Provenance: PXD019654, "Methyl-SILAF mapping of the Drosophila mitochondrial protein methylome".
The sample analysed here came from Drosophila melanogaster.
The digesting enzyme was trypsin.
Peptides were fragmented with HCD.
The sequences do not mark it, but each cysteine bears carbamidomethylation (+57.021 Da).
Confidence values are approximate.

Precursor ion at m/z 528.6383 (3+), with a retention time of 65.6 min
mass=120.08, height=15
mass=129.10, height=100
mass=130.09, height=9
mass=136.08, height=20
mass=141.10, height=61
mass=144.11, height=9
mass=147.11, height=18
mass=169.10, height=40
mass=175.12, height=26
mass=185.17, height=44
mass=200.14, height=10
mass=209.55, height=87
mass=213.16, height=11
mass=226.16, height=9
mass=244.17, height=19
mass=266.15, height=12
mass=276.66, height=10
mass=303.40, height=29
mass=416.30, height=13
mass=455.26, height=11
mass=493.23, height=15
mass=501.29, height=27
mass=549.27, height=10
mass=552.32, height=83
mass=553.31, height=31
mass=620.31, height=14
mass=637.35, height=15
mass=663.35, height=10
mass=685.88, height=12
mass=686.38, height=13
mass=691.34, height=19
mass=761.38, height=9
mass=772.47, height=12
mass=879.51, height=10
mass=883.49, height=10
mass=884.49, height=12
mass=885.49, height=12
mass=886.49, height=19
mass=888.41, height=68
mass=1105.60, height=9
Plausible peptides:
- LVPPAPEGAAKPPNPK isolated at M+1	0.90
Molecular formula: C73H119N19O20
Cleavages seen: 8 of 15
Order taken from the database: L1-V2, P4-A5, P6-E7, G8-K11, P13-N14
Peak identities: 147.11 = y1 | 244.17 = y2 | 455.26 = y4 | 552.32 = y5 | 276.66 = y5++ | 879.51 = y9 | 1105.60 = y11 | 553.31 = y11++ | 637.35 = y13++ | 685.88 = y14++ | 213.16 = b2 | 129.10 = y1-H2O | 130.09 = y1-NH3 | 226.16 = y2-H2O | 885.49 = b10-H2O | 185.17 = a2 | 266.15 = int PPA | 549.27 = int PPAPEG | 686.38 = y14++ isotope | 886.49 = b10-H2O isotope